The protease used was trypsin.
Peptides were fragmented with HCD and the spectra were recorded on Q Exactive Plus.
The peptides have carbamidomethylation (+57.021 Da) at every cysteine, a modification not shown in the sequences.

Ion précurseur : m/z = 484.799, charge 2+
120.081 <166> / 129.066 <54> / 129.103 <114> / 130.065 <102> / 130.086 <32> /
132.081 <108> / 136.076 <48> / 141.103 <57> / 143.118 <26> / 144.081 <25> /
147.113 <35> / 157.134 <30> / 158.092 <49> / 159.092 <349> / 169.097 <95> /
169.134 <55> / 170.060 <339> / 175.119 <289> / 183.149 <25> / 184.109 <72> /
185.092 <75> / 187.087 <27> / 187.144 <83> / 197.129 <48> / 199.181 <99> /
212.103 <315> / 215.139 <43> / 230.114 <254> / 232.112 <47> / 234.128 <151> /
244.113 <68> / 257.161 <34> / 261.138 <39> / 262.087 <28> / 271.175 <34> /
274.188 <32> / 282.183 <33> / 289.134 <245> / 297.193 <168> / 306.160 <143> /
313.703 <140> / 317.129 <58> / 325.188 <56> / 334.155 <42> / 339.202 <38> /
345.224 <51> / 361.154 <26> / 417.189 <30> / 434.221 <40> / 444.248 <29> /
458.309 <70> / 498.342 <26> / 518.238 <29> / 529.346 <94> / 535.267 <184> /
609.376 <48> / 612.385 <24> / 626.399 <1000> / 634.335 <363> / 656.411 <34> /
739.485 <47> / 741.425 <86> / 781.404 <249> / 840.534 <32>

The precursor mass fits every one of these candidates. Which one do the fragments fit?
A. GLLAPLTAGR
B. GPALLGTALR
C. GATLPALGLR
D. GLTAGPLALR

The answer is C, GATLPALGLR. A count of matched b and y ions gives 1 for A, 2 for B, 10 for C and 3 for D.

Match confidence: firm
Annotated peaks:
129.07	b2
158.09	y1-NH3
175.12	y1
212.10	b3-H2O
230.11	b3
271.18	y2-NH3
282.18	int(LPA)
313.70	y6^2
325.19	b4-H2O
339.20	int(PALG)
345.22	y3
458.31	y4
529.35	y5
609.38	y6-NH3
626.40	y6
739.49	y7
840.53	y8